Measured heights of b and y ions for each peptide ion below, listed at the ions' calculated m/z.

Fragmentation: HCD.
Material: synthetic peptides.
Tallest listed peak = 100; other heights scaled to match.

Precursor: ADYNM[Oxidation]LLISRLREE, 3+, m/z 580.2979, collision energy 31
```
187.071 : 22 b2+
350.135 : 2 b3+
395.214 : 8 y6++
451.756 : 25 y7++
508.298 : 31 y8++
546.288 : 3 y4+
564.840 : 39 y9++
638.358 : 47 y10++
695.380 : 100 y11++
776.911 : 92 y12++
834.425 : 39 y13++
```

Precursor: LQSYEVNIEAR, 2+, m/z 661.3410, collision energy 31
```
175.119 : 3 y1+
242.150 : 29 b2+
246.156 : 8 y2+
329.182 : 8 b3+
375.199 : 5 y3+
488.283 : 3 y4+
602.326 : 15 y5+
701.394 : 20 y6+
830.437 : 20 y7+
993.500 : 23 y8+
1080.532 : 100 y9+
1208.591 : 1 y10+
```

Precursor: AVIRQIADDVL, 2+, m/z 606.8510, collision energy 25
```
132.102 : 8 y1+
171.113 : 7 b2+
231.170 : 9 y2+
341.224 : 4 b6++
376.742 : 9 b7++
434.256 : 7 b8++
491.769 : 63 b9++
532.261 : 3 y5+
541.304 : 5 b10++
568.357 : 3 b5+
681.441 : 17 b6+
752.478 : 14 b7+
867.505 : 8 b8+
982.532 : 100 b9+
1081.600 : 17 b10+
```

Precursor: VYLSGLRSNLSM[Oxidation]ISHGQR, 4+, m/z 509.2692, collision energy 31
```
175.119 : 4 y1+
249.133 : 5 y4++
263.139 : 24 b2+
292.649 : 6 y5++
349.191 : 4 y6++
360.199 : 12 y3+
376.223 : 2 b3+
422.708 : 3 y7++
466.224 : 5 y8++
497.258 : 21 y4+
524.607 : 5 y14+++
553.618 : 47 y15+++
584.290 : 29 y5+
591.313 : 100 y16+++
645.667 : 30 y17+++
697.374 : 14 y6+
786.407 : 10 y14++
829.923 : 35 y15++
844.409 : 5 y7+
886.465 : 4 y16++
931.441 : 2 y8+
```

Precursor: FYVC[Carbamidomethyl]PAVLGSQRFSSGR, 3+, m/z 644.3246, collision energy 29
```
136.073 : 12 imm. Y
175.119 : 2 y1+
311.139 : 34 b2+
410.207 : 7 b3+
491.247 : 3 y9++
547.789 : 5 y10++
570.238 : 2 b4+
597.323 : 4 y11++
632.841 : 5 y12++
681.368 : 100 y13++
761.383 : 63 y14++
810.917 : 67 y15++
892.449 : 6 y16++
```

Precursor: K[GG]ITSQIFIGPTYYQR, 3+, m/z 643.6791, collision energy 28
```
175.119 : 3 y1+
303.178 : 2 y2+
336.687 : 2 b5++
356.229 : 3 b2+
393.229 : 6 b6++
414.206 : 31 y6++
442.717 : 11 y7++
457.277 : 2 b3+
466.241 : 9 y3+
466.764 : 8 b7++
499.259 : 4 y8++
523.306 : 2 b8++
551.816 : 2 b9++
629.304 : 14 y4+
672.367 : 30 b5+
730.352 : 12 y5+
785.452 : 60 b6+
827.405 : 64 y6+
884.426 : 100 y7+
932.520 : 42 b7+
997.510 : 31 y8+
1045.604 : 7 b8+
1102.625 : 5 b9+
1144.579 : 8 y9+
```

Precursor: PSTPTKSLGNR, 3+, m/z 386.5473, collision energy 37
```
175.119 : 29 y1+
185.092 : 11 b2+
286.140 : 9 b3+
289.162 : 4 y2+
337.701 : 7 y6++
346.183 : 49 y3+
388.225 : 4 y7++
436.751 : 14 y8++
459.267 : 41 y4+
487.275 : 2 y9++
546.299 : 100 y5+
674.394 : 34 y6+
775.442 : 35 y7+
812.451 : 1 b8+
872.495 : 23 y8+
```

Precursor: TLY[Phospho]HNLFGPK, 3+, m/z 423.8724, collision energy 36
```
147.113 : 85 y1+
215.139 : 9 b2+
244.166 : 91 y2+
301.187 : 100 y3+
406.724 : 46 y7++
448.255 : 51 y4+
528.239 : 17 y8++
561.340 : 12 y5+
675.382 : 37 y6+
709.271 : 12 b5+
822.355 : 11 b6+
```

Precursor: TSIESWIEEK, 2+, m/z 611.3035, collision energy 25
```
147.113 : 5 y1+
189.087 : 45 b2+
276.155 : 10 y2+
302.171 : 11 b3+
405.198 : 16 y3+
431.214 : 12 b4+
517.264 : 28 y8++
518.246 : 2 b5+
518.282 : 13 y4+
560.780 : 4 y9++
704.361 : 17 y5+
791.393 : 73 y6+
817.409 : 2 b7+
920.436 : 100 y7+
1033.520 : 63 y8+
1120.552 : 12 y9+
```

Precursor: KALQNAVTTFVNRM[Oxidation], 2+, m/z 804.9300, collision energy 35
```
166.053 : 47 y1+
200.139 : 53 b2+
313.223 : 64 b3+
322.154 : 7 y2+
436.197 : 29 y3+
441.282 : 24 b4+
535.266 : 22 y4+
555.325 : 18 b5+
626.362 : 27 b6+
682.334 : 24 y5+
722.407 : 9 b13++
725.430 : 31 b7+
783.382 : 40 y6+
826.478 : 7 b8+
884.429 : 100 y7+
927.526 : 4 b9+
983.498 : 58 y8+
1054.535 : 29 y9+
1074.594 : 7 b10+
1168.578 : 44 y10+
1173.663 : 4 b11+
1296.636 : 16 y11+
1409.721 : 7 y12+
```

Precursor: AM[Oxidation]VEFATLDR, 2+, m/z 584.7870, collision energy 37
```
175.119 : 63 y1+
219.080 : 99 b2+
290.146 : 9 y2+
318.148 : 17 b3+
403.230 : 8 y3+
447.191 : 2 b4+
504.278 : 22 y4+
575.315 : 39 y5+
722.383 : 84 y6+
851.426 : 77 y7+
950.494 : 100 y8+
```

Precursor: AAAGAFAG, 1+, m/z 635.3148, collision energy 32
```
143.081 : 13 b2+
147.076 : 7 y2+
214.119 : 9 b3+
271.140 : 100 b4+
294.145 : 19 y3+
342.177 : 80 b5+
365.182 : 2 y4+
489.246 : 43 b6+
493.241 : 3 y6+
560.283 : 6 b7+
```

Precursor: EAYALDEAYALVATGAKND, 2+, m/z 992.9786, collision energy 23
```
201.087 : 9 b2+
248.088 : 13 y2+
364.150 : 27 b3+
376.183 : 23 y3+
435.187 : 36 b4+
447.220 : 5 y4+
504.241 : 35 y5+
548.271 : 26 b5+
605.289 : 56 y6+
663.298 : 18 b6+
676.326 : 100 y7+
775.394 : 43 y8+
792.341 : 14 b7+
863.378 : 27 b8+
888.479 : 31 y9+
892.939 : 8 y17++
926.460 : 7 b18++
959.516 : 40 y10+
1026.442 : 21 b9+
1097.479 : 28 b10+
1122.579 : 44 y11+
1193.616 : 31 y12+
1210.563 : 19 b11+
1309.631 : 17 b12+
1322.659 : 13 y13+
1380.668 : 8 b13+
1437.686 : 39 y14+
1550.770 : 13 y15+
```